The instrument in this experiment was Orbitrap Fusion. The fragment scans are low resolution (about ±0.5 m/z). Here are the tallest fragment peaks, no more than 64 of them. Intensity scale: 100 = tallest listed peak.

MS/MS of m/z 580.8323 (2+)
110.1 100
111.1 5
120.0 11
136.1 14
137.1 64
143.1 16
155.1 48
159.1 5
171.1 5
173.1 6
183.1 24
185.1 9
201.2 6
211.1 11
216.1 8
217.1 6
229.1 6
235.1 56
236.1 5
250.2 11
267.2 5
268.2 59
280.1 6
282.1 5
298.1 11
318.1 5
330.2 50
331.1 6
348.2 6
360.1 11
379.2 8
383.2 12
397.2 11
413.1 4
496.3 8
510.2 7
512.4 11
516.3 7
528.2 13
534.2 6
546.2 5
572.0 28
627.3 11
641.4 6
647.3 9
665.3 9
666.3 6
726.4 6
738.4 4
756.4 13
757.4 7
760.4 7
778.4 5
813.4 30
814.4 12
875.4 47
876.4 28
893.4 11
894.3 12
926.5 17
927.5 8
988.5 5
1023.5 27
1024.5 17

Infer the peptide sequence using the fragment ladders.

With a charge of 2+, the precursor at m/z 580.8323 amounts to 1159.650 Da as a neutral molecule.

Series: y; read from: C-terminus; start: water plus a proton (19.018):
y(n) 155.1: +136.1 = a gap of unknown composition
y(n) 268.2: +113.1 = L/I
y(n) 383.2: +115.0 = D
y(n) 496.3: +113.1 = L/I
y(n) 627.3: +131.0 = M
y(n) 726.4: +99.1 = V
y(n) 813.4: +87.0 = S
y(n) 926.5: +113.1 = L/I
y(n) 1023.5: +97.0 = P
Between the last y ion and the whole peptide (MH+): 137.2 = H

b ladder from the N-terminus, baseline proton = 1.007:
b2 235.1: +234.1 = a gap that could be A + Y, or F + S, or H + P, or M(+15.99) + S
b3 348.2: +113.1 = L/I
b(n) 534.2: +186.0 = a gap that could be W, or A + D, or E + G, or S + V
b(n) 665.3: +131.1 = M
b(n) 778.4: +113.1 = L/I
b(n) 893.4: +115.0 = D
From the last b ion up to MH+ less water: 249.2 = a gap of unknown composition

From these steps alone: HPLSVMLDL(136.1 Da). Read L as L or I.

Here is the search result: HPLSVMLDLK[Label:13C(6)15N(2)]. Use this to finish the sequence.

136.1 = K[Label:13C(6)15N(2)] (calculated 136.109)
The peptide's calculated mass is 1159.651 Da.

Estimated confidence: near certain
Marked peaks: y1-H2O+ 137.1, y1+ 155.1, b2+ 235.1, y2-H2O+ 250.2, y2+ 268.2, b3-H2O+ 330.2, b3+ 348.2, y3+ 383.2, y4+ 496.3, y9++ 512.4, b5-H2O+ 516.3, b5+ 534.2, prec-H2O++ 572.0, y5+ 627.3, b6-H2O+ 647.3, b6+ 665.3, y6+ 726.4, b7-H2O+ 760.4, b7+ 778.4, y7+ 813.4, y7+ isotope 814.4, b8-H2O+ 875.4, b8-H2O+ isotope 876.4, b8+ 893.4, y8+ 926.5, y8+ isotope 927.5, b9-H2O+ 988.5, y9+ 1023.5, y9+ isotope 1024.5